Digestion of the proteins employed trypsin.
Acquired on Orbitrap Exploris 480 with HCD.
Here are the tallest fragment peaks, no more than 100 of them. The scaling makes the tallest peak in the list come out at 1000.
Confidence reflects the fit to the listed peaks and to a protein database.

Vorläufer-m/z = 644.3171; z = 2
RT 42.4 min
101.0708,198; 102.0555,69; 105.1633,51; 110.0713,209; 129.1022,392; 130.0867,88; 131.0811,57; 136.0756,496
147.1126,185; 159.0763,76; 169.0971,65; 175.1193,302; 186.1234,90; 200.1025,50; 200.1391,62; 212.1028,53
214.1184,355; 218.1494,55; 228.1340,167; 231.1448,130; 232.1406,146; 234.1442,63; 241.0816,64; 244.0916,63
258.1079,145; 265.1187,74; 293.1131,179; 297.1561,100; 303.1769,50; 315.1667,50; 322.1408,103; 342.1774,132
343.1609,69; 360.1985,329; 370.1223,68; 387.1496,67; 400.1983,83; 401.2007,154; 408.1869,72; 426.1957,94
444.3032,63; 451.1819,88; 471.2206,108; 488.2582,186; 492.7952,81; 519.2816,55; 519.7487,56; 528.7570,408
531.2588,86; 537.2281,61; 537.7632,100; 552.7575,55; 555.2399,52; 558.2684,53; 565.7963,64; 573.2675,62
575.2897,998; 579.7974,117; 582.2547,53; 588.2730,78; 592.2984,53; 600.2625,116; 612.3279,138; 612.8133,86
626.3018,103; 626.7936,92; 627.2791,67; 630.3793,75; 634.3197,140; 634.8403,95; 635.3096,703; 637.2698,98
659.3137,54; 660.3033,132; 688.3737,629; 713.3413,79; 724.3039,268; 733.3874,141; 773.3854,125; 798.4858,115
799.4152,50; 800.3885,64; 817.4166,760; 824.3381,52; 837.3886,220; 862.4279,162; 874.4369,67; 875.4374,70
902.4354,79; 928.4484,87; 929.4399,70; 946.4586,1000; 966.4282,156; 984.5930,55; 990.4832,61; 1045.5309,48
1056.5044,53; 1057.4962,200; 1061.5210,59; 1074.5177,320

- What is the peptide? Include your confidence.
  #1 GGVQEEISQGAGR [0.99]

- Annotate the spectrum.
  101.0708: imm. Q; 102.0555: imm. E; 175.1193: y1; 186.1234: a3; 200.1391: internal-VQ-CO; 214.1184: b3; 228.1340: internal-VQ; 232.1406: y2; 258.1079: internal-QE; 303.1769: y3; 342.1774: b4; 360.1985: y4; 387.1496: internal-QEE; 471.2206: b5; 488.2582: y5; 528.7570: y10-H2O++; 537.7632: y10++; 558.2684: y6-NH3; 575.2897: y6; 582.2547: b6-H2O; 600.2625: b6; 635.3096: prec-H2O++; 688.3737: y7; 713.3413: b7; 817.4166: y8; 929.4399: y9-NH3; 946.4586: y9; 1056.5044: b11; 1057.4962: y10-NH3; 1074.5177: y10

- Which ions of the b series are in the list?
  b3, b4, b5, b6, b7 and b11.

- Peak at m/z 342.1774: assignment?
  What appears at m/z 342.1774 is b4, namely the first 4 residues (GGVQ), charge 1+.